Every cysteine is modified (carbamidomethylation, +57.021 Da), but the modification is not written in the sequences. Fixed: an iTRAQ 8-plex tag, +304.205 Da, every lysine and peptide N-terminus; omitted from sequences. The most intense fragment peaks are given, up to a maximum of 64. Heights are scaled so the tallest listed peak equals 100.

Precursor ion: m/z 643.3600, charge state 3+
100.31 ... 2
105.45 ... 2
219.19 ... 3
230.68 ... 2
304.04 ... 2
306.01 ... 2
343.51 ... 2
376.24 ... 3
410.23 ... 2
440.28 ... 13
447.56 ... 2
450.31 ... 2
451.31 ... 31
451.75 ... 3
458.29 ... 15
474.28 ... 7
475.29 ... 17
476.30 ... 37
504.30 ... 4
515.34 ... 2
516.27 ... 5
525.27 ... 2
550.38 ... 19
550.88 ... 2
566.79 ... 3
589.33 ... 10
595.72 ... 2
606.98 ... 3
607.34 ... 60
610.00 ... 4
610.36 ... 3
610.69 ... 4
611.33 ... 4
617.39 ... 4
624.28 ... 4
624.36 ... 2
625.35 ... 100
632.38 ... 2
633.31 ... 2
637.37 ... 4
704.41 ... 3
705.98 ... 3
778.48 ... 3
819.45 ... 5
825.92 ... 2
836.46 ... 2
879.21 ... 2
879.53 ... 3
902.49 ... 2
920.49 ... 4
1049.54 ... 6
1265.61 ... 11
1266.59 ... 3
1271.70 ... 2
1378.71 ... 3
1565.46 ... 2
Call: AQLSDTETDLVK
Confidence in the match: 99%
Formula: C69[13C]14H142N20[15N]2O29; Calculated monoisotopic mass: 1927.0723 Da; Precursor error: -7.3 ppm; Matched intensity: 24%; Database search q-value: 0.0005
Interpreted peaks: y5^2+ = 440.28 | y1 = 451.31 | b2 = 504.30 | y2 = 550.38 | b3 = 617.39 | prec-H2O^3+ = 637.37 | b5 = 819.45 | y5 = 879.53 | b6-H2O = 902.49 | b6 = 920.49 | b7 = 1049.54 | b9 = 1265.61 | b10 = 1378.71

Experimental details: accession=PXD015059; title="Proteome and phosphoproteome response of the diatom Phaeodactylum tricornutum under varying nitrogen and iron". The biological material was derived from Phaeodactylum tricornutum. Sample details: material: cells. enzyme=trypsin. Spectrometer: LTQ Orbitrap Velos.